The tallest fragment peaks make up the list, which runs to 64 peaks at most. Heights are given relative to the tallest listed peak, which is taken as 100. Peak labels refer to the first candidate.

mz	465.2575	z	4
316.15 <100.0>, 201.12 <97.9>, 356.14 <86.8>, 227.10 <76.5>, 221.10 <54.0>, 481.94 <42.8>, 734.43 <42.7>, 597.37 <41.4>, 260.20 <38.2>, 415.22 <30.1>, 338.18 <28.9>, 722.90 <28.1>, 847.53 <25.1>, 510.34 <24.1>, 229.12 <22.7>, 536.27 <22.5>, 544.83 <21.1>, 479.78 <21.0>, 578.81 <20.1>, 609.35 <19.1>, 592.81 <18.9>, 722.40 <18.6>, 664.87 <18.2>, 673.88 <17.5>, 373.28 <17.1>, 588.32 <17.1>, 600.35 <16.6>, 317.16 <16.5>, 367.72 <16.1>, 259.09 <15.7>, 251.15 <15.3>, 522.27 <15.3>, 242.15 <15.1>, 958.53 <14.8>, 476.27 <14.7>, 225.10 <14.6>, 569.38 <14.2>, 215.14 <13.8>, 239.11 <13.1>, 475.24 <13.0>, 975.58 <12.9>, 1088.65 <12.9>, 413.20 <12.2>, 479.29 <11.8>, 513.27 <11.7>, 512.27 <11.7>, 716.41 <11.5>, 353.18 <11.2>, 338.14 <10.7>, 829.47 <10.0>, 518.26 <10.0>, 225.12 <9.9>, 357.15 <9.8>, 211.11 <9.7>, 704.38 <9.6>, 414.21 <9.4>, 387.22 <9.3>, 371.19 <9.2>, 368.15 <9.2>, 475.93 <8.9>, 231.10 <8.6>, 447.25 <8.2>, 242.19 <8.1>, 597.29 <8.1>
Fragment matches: y(2) +LK = 260.20; y(3) +L = 373.28; y(4) +H = 510.34; y(5) +S = 597.37; y(6) +H = 734.43; y(6)++ = 367.72; y(7) +L = 847.53; y(8) +Q = 975.58; y(9) +L = 1088.65; y(9)++ = 544.83; y(10)++ +E = 609.35; y(11)++ +E = 673.88; y(12)++ +P = 722.40; y(12)+++ = 481.94; b(3) +SVE = 316.15; b(4) +V = 415.22; b(5) +P = 512.27; y(6)-H2O = 716.41; y(8)-NH3 = 958.53; y(8)-H2O++ = 479.29; y(8)-NH3++ = 479.78; y(10)-H2O++ = 600.35; y(11)-H2O++ = 664.87; int HS = 225.10; int VE = 229.12; int LQ = 242.15; int LH = 251.15; int EE = 259.09; int LHS = 338.18; int ELQ-H2O = 353.18; int ELQ = 371.19; int LHSH = 475.24; int PEELQ = 597.29; y(12)++ iso1 = 722.90
Shortlist: {"SVEVPEELQLHSHLLK": "99%"}
Modifications: none; Molecular formula: C83H136N22O26; Theoretical neutral mass: 1856.9996 Da; Intensity explained: 55%; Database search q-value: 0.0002; From protein: 2-oxoadipate dehydrogenase complex component E1 (Dhtkd1, Q4KLP0); Protein's organism: Rattus norvegicus; Order taken from the database: S1-E3, L15-K16

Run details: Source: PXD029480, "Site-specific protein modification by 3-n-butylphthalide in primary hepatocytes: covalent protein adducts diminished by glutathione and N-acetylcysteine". The specimen is from Rattus norvegicus. Cleaved with trypsin. Instrument = Q Exactive HF-X.